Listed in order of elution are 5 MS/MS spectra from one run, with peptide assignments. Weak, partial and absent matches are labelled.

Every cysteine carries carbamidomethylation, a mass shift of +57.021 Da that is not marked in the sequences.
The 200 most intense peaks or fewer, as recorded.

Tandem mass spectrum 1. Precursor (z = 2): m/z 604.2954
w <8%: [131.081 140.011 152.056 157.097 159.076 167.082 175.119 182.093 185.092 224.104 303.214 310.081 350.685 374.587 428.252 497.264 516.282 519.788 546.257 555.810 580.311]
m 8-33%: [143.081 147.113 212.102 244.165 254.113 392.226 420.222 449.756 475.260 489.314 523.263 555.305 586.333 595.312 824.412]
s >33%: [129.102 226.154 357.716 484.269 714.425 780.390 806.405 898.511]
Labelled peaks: none
Leading candidate: unidentified
Neutral mass: 1206.576 Da

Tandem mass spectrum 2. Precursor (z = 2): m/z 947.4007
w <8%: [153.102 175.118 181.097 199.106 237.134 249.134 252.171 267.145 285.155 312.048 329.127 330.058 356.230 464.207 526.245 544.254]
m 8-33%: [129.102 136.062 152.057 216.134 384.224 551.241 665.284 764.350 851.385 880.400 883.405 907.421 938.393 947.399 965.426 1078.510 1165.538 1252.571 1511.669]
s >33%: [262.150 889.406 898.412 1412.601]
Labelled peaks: [(175.118, "y1 +R"), (262.150, "y2 +S"), (464.207, "y4 +SD"), (551.241, "y5 +S"), (665.284, "y6 +N"), (764.350, "y7 +V"), (851.385, "y8 +S"), (965.426, "y9 +N"), (1078.510, "y10 +L"), (1165.538, "y11 +S"), (1252.571, "y12 +S"), (1412.601, "y13 +C"), (1511.669, "y14 +V"), (216.134, "b2 +KS"), (199.106, "b2-NH3"), (285.155, "b3-H3PO4"), (384.224, "b4-H3PO4"), (544.254, "b5-H3PO4"), (898.412, "precursor-H3PO4^2+"), (938.393, "precursor-H2O^2+"), (947.399, "precursor^2+")]
Leading candidate: KSS[+79.9663]VCSSLNSVNSSDSR (confidence 0.85); else KS[+79.9663]SVCSSLNSVNSSDSR (confidence 0.15)
The doubt is over which residue is modified.
Precursor mass error: -3.5 ppm
Matched intensity: 64%
Species: Homo sapiens
Neutral mass: 1892.787 Da
Residues the ladder does not order: K1-S2, S14-D15

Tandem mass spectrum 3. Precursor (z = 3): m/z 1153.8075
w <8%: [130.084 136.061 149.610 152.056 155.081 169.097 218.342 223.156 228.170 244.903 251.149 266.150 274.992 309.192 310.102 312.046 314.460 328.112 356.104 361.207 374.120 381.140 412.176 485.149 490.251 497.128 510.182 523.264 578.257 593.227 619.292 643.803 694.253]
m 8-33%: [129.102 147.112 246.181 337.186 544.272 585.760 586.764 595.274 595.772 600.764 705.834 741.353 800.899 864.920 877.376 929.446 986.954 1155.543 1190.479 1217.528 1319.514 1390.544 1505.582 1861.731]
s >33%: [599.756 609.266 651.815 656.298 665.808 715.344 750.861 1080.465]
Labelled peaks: none
Leading candidate: no reliable match
Neutral mass: 3458.401 Da

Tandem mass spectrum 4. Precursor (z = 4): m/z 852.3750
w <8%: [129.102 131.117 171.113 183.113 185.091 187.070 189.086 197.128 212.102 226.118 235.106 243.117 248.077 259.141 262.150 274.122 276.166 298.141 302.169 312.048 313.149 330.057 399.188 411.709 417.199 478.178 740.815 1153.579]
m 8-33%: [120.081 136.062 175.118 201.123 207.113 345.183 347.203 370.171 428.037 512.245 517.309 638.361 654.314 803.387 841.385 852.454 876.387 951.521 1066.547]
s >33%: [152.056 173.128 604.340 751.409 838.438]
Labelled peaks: [(175.118, "y1 +R"), (276.166, "y2 +T"), (347.203, "y3 +A"), (517.309, "y5 +GI"), (604.340, "y6 +S"), (751.409, "y7 +F"), (838.438, "y8 +S"), (951.521, "y9 +I"), (1066.547, "y10 +D"), (1153.579, "y11 +S"), (201.123, "b2 +SL"), (302.169, "b3 +T"), (417.199, "b4 +D"), (259.141, "y2-NH3"), (183.113, "b2-H2O"), (399.188, "b4-H2O"), (876.387, "b17-H3PO4^2+"), (173.128, "a2"), (171.113, "internal GI"), (187.070, "internal DA"), (189.086, "internal TS"), (207.113, "internal SF-CO"), (235.106, "internal SF"), (120.081, "imm(F)")]
Leading candidate: SLTDPS[+79.9663]QESHTEAISDAETSSSDISFSGIATR (confidence 0.25); else SLTDPSQES[+79.9663]HTEAISDAETSSSDISFSGIATR (confidence 0.25); else SLTDPSQESHTEAIS[+79.9663]DAETSSSDISFSGIATR (confidence 0.20); else SLTDPSQESHT[+79.9663]EAISDAETSSSDISFSGIATR (confidence 0.15)
The doubt is over which residue is modified.
Species: Homo sapiens
Neutral mass: 3405.471 Da

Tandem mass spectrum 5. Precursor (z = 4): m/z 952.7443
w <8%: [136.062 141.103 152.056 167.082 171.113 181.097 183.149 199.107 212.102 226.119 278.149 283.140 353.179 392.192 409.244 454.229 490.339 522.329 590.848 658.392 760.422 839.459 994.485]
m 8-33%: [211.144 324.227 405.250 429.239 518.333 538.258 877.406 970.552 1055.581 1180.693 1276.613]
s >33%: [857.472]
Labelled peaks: none
Leading candidate: no confident match
Neutral mass: 3806.948 Da

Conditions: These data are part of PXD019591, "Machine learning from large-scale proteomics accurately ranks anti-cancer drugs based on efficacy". The sample originates from Homo sapiens. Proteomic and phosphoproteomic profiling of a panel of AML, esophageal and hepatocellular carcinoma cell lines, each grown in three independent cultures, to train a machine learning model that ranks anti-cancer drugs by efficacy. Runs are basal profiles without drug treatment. Conditions of this sample: material: cancer cell line. Protease: trypsin. Note that the instrument was Q Exactive Plus.